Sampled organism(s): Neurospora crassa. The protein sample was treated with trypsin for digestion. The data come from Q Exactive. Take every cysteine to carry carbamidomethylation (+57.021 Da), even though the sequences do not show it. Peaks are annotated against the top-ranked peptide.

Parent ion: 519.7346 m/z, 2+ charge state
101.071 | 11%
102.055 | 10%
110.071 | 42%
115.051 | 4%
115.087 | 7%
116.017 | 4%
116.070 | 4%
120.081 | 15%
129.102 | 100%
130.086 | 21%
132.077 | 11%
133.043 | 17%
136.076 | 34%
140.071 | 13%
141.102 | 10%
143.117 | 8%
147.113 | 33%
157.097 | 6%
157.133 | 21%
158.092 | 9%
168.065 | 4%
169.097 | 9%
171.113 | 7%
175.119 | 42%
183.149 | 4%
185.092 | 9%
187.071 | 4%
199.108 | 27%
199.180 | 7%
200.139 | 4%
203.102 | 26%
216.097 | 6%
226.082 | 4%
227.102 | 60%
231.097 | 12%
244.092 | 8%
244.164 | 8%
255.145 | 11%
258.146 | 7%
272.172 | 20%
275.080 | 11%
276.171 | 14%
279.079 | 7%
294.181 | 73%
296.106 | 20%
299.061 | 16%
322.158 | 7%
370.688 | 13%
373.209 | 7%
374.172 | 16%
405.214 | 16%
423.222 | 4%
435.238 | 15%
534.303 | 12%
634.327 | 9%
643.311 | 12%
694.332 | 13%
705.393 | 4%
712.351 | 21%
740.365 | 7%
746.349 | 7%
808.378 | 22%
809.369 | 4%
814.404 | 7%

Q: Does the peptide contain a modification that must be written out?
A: No, none to report.

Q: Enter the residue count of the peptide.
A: Length: 8 residues.

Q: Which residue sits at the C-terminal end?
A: The residue is arginine (R).

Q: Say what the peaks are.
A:
y1 +R 175.119
y2 +P 272.172
y3 +Y 435.238
y4 +V 534.303
y5 +C 694.332
y6 +N 808.378
b2 +TE 231.097
y1-17 158.092
y2-17 255.145
a2 203.102
immonium E 102.055
immonium C(cam) 133.043
immonium Y 136.076

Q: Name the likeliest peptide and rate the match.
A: TENCVYPR
Probability correct: 99%

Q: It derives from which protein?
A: DUF8032 domain-containing protein (NCU02644, V5IQU8), residues 320 to 327.

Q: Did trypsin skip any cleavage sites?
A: No missed cleavages.

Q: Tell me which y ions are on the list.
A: y1, y2, y3, y4, y5 and y6.